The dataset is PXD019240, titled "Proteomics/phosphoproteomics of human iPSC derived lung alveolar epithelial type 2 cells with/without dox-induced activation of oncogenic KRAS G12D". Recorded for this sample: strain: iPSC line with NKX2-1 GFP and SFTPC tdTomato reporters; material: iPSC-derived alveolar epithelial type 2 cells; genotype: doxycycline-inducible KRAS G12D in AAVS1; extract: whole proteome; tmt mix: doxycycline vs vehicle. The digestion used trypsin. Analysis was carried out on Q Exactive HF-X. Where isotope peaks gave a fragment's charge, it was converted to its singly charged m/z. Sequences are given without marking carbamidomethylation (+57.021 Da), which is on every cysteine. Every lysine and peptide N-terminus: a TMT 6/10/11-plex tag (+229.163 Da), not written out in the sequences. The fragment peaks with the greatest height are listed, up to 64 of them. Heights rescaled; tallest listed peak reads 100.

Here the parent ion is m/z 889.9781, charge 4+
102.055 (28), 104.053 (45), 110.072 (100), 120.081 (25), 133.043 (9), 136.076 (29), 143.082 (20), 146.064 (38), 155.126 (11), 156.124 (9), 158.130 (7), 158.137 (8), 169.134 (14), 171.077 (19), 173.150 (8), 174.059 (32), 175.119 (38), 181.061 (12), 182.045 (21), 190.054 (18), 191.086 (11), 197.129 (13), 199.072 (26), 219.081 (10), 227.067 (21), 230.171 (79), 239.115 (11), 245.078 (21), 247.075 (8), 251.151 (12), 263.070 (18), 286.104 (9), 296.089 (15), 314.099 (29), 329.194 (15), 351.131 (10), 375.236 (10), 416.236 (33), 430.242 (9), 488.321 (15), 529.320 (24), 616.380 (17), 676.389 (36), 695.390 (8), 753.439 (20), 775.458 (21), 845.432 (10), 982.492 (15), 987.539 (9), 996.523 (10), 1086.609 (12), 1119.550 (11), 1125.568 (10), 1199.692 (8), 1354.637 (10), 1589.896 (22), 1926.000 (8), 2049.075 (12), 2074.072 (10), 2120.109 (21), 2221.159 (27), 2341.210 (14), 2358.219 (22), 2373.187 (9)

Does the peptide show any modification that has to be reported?
No, nothing to report.

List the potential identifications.
ADIFVDPVLHTACALDIKHHCAAITPGR
Certainty: 0.99

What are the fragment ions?
175.119: y1
329.194: y3
430.242: y4
845.432: y8
982.492: y9
1119.550: y10
1589.896: y12
2049.075: y16
2120.109: y17
2221.159: y18
2358.219: y19
416.236: b2
529.320: b3
676.389: b4
775.458: b5
987.539: b7
1086.609: b8
1199.692: b9
2341.210: y19-NH3
110.072: imm. H
120.081: imm. F
133.043: imm. C(cam)
230.171: cleaved tag

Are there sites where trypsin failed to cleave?
The peptide has 1, after K18.

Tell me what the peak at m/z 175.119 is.
Ion: y1. m/z: 175.119. Corresponds to the last residue (R), charge 1+.

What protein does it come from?
Golgi apparatus protein 1 (GLG1, Q92896), residues 1059 to 1086.